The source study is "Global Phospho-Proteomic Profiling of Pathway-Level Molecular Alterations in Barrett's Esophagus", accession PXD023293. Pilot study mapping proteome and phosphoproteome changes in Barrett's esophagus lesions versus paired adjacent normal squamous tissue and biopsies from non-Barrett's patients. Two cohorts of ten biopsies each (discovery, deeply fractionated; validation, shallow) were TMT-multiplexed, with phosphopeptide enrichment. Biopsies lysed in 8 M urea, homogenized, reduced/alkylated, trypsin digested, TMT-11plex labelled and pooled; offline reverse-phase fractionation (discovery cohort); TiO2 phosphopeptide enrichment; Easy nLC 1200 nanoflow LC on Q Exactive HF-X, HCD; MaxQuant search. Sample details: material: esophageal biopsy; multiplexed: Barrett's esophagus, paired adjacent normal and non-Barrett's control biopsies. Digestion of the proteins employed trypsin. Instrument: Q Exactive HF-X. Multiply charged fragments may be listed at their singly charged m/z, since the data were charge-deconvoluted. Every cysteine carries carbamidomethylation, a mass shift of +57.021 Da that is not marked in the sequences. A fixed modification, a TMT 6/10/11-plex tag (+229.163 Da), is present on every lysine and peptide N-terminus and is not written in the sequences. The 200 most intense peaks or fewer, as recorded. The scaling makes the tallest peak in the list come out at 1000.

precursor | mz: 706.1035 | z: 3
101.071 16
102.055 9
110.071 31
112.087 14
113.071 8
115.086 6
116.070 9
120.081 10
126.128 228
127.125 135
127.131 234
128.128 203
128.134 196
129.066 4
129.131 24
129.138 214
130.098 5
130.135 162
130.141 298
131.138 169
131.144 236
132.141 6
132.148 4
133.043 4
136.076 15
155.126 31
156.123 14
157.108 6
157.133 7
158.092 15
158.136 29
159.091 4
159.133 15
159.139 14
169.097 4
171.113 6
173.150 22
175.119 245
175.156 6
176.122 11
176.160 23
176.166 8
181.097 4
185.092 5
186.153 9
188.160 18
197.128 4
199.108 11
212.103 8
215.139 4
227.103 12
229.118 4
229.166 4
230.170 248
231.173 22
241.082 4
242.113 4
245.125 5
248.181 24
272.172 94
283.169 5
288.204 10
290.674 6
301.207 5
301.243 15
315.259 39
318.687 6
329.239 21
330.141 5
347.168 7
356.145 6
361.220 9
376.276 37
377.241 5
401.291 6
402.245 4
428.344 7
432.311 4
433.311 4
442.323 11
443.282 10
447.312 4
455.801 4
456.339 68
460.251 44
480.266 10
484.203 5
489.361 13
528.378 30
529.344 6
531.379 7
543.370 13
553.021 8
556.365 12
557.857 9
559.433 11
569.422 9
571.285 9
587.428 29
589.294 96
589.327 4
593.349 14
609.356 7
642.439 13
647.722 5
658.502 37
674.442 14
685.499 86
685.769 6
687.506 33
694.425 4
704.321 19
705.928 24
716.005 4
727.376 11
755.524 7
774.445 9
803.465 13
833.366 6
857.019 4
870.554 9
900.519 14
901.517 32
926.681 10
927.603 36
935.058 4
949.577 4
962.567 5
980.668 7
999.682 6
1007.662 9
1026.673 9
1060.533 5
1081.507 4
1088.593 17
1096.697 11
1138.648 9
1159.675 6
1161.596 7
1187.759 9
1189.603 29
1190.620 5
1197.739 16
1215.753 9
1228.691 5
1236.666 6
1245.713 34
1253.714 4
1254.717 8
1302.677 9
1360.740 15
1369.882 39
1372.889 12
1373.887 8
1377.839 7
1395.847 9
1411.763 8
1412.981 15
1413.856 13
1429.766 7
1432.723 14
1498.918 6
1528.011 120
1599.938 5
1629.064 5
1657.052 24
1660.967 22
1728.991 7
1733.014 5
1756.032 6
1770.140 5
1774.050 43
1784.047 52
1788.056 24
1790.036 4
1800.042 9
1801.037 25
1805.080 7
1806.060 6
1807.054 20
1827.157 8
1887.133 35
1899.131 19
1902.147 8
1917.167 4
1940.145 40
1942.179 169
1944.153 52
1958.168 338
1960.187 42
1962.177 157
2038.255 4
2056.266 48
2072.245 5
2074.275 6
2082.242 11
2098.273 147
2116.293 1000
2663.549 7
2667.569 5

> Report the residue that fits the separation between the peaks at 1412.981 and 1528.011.
It works out to 115.030, which fits aspartate (D) (residue mass 115.027).

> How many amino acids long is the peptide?
The peptide is 12 residues long.

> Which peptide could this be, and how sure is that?
LILKKEDELGDR, probability 99%

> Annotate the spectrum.
2116.293: p
130.141: reporter ion
230.170: tag ion
175.119: y(1)
131.144: reporter ion
127.131: reporter ion
126.128: reporter ion
129.138: reporter ion
128.128: reporter ion
128.134: reporter ion
131.138: reporter ion
1942.179: b(11)
130.135: reporter ion
127.125: reporter ion
1528.011: b(7)
589.294: y(5)
456.339: b(2)
460.251: y(4)
1774.050: y(11)
315.259: a(1)
129.131: reporter ion
1657.052: b(8)
1660.967: y(10)
231.173: tag ion isotope
704.321: y(6)
158.092: y(1)-NH3
1412.981: b(6)
112.087: immonium R-NH3
176.122: y(1) isotope
926.681: b(4)
571.285: y(5)-H2O
774.445: y(9) 2+
102.055: immonium E
569.422: b(3)
1827.157: b(10)
428.344: a(2)
347.168: y(3)
833.366: y(7)
157.108: y(1)-H2O
1756.032: y(11)-H2O
132.141: reporter ion isotope
1629.064: a(8)
330.141: y(3)-NH3
1770.140: b(9)
132.148: reporter ion isotope

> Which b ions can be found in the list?
b2, b3, b4, b6, b7, b8, b9, b10 and b11.